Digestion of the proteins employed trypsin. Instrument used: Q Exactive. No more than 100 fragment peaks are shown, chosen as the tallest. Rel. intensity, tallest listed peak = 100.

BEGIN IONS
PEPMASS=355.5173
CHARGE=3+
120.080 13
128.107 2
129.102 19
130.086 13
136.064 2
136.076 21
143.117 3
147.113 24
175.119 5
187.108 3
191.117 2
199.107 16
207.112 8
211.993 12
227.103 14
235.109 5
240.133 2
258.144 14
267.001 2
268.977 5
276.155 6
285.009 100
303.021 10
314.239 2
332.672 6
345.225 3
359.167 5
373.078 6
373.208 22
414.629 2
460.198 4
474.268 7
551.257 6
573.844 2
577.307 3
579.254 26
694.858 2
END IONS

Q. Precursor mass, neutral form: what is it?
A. Subtract 1.00728 from the m/z and multiply the result by 3: 1063.530 Da.

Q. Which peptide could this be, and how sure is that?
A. SDRYGIPEK (prob. 99%)

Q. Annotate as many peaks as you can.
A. 129.10: y1-18; 130.09: y1-17; 136.08: Y immonium; 147.11: y1; 187.11: y3^2+; 258.14: y2-18; 276.16: y2; 359.17: b3; 373.21: y3; 551.26: a5; 579.25: b5

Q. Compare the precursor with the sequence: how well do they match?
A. By calculation the m/z is 355.5172, which means an error of +0.2 ppm.

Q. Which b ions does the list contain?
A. b3 and b5.

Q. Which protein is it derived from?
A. Ribonuclease R (rnr, O32231), residues 60 to 68.

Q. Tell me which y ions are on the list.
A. y1, y2 and y3.